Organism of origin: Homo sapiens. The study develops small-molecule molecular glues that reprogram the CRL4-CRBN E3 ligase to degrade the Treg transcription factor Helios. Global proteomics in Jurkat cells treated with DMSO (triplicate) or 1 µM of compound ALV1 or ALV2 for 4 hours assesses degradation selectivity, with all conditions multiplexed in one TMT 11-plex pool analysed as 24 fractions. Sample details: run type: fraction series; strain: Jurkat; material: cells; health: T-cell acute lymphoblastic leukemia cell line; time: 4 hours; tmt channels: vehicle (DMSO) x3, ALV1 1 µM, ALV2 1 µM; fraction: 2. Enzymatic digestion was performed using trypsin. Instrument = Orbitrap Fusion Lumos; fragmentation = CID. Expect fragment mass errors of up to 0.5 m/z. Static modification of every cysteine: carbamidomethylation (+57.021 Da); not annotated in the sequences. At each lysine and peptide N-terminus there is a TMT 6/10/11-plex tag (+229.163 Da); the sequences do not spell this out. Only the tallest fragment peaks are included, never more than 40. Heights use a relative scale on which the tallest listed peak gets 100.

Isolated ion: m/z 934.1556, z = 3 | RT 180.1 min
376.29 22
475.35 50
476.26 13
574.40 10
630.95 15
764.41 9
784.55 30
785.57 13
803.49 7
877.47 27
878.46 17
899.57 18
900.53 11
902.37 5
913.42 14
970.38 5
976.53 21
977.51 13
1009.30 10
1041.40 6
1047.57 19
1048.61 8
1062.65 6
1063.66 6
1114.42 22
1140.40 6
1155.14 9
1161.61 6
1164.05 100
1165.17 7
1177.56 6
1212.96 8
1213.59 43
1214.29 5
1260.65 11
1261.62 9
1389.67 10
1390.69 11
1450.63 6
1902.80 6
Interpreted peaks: 376.29 -> y1+ +K; 475.35 -> y2+ +V; 574.40 -> y3+ +V; 784.55 -> y5+ +PL; 899.57 -> y6+ +D; 1062.65 -> y7+ +Y; 1177.56 -> y8+ +D; 913.42 -> y14++; 764.41 -> b5+; 976.53 -> b7+ +IV; 1047.57 -> b8+ +A; 1161.61 -> b9+ +N; 1260.65 -> b10+ +V; 630.95 -> b10++; 1389.67 -> b11+ +E; 1009.30 -> b16++; 1114.42 -> b18++ +PL; 1164.05 -> b19++ +V; 1213.59 -> b20++ +V; 803.49 -> b13-H2O++; 877.47 -> b6+ or y13++; 476.26 -> y2+ M+1; 785.57 -> y5+ M+1; 900.53 -> y6+ M+1; 977.51 -> b7+ M+1; 1261.62 -> b10+ M+1
Top candidate: EGNYAIVANVESM[Oxidation]DYDPLVVK [99%]
Mass error: +1.5 ppm | Intensity explained: 83% | Bond coverage: 13 of 20 | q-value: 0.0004 | Protein's organism: Homo sapiens